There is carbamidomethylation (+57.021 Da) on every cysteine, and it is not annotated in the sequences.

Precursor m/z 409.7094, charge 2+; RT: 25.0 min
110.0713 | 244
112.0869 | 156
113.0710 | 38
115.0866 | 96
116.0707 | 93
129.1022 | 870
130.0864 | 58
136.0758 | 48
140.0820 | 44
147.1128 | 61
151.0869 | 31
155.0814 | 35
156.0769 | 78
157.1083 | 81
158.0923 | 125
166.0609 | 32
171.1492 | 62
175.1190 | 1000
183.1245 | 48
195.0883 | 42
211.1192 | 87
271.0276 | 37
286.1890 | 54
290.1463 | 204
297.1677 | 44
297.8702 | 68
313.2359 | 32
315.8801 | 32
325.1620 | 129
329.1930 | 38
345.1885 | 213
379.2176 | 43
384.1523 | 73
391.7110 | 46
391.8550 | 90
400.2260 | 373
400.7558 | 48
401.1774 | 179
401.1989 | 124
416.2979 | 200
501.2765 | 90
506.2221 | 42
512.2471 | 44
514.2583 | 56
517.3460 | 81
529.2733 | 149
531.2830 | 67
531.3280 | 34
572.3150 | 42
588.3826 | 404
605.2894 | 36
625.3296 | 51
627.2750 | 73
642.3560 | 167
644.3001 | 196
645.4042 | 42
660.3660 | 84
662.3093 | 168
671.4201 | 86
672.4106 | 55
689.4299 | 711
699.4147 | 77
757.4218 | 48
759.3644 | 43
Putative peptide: RGVSEDR (very strong)
Mods: none
Mass error: +0.0 ppm
Bond coverage: 6 of 6
Residues whose order the peaks leave open: none
What each peak is:
mz,ion
112.0869,imm(R-NH3)
157.1083,y1-H2O
158.0923,y1-NH3
175.1190,y1
290.1463,y2
400.2260,b4
401.1774,y3-H2O
401.1989,precursor-NH3++
501.2765,a5
506.2221,y4
512.2471,b5-NH3
529.2733,b5
605.2894,y5
627.2750,b6-NH3
644.3001,b6
662.3093,y6

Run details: Protein cleavage by trypsin. Spectra were acquired by HCD fragmentation; the instrument was Orbitrap Exploris 480.